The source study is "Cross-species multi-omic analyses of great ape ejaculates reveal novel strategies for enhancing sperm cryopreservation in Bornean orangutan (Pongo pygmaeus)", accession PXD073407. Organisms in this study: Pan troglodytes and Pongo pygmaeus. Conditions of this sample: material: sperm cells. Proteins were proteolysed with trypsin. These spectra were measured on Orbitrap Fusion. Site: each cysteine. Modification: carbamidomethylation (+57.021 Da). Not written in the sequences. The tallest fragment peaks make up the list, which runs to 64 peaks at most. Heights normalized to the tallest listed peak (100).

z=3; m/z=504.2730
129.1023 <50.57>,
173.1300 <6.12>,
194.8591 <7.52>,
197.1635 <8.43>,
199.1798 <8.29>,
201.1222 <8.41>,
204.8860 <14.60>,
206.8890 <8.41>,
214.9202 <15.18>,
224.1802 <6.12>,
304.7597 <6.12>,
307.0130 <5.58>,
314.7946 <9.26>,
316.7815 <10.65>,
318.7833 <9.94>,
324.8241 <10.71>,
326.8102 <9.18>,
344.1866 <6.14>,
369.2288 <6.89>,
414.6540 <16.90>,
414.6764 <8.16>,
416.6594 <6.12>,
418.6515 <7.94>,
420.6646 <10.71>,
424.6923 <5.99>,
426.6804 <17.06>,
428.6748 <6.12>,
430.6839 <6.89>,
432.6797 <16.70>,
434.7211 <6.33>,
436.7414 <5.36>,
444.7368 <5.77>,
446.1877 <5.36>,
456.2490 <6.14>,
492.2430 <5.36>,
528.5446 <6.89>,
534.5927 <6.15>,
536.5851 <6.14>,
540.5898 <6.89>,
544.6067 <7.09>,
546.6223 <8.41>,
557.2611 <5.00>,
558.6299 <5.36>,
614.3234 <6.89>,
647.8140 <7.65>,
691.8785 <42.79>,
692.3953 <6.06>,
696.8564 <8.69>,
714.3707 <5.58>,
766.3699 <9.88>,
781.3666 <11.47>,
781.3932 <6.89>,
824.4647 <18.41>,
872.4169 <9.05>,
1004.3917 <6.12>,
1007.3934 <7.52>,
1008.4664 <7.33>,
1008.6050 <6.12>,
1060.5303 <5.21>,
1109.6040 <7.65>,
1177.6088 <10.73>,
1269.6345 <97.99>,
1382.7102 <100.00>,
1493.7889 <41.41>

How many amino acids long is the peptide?
13 residues in total.

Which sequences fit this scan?
KLCERPLASSPPR [very high, 99%]

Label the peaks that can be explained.
- y3, 369.2288
- y4, 456.2490
- y6, 614.3234
- y8, 824.4647
- y10, 1109.6040
- y11, 1269.6345
- y12, 1382.7102
- b5^2, 344.1866
- b2-18, 224.1802